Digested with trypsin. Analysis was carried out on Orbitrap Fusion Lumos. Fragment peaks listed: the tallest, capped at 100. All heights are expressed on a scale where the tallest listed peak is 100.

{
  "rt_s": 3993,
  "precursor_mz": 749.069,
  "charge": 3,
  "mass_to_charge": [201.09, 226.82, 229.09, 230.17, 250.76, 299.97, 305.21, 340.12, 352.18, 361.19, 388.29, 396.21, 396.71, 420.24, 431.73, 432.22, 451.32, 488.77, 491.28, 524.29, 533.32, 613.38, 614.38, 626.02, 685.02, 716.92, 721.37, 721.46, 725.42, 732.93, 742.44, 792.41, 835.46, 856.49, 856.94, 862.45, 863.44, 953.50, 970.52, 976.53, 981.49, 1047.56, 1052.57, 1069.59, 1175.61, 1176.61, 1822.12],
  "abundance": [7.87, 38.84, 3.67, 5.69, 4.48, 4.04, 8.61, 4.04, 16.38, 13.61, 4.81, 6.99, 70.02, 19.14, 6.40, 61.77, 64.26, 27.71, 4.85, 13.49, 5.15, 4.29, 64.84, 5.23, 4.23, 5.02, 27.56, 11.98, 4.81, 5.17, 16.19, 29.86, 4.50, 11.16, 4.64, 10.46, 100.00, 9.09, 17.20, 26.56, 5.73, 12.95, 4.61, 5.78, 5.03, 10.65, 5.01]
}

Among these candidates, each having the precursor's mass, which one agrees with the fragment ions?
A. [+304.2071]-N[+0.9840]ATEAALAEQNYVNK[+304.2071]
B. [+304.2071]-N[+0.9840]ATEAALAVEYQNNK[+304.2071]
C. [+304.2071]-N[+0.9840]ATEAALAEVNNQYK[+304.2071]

[+304.2071]-N[+0.9840]ATEAALAEVNNQYK[+304.2071], listed as C.

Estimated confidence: high
Peaks accounted for: 451.32 y1, 614.38 y2, 742.44 y3, 856.49 y4, 970.52 y5, 1069.59 y6, 420.24 b1, 491.28 b2, 721.37 b4, 792.41 b5, 863.44 b6, 976.53 b7, 1047.56 b8, 1176.61 b9, 725.42 y3-NH3, 953.50 y5-NH3, 1052.57 y6-NH3, 201.09 EA internal, 229.09 NN internal, 305.21 whole tag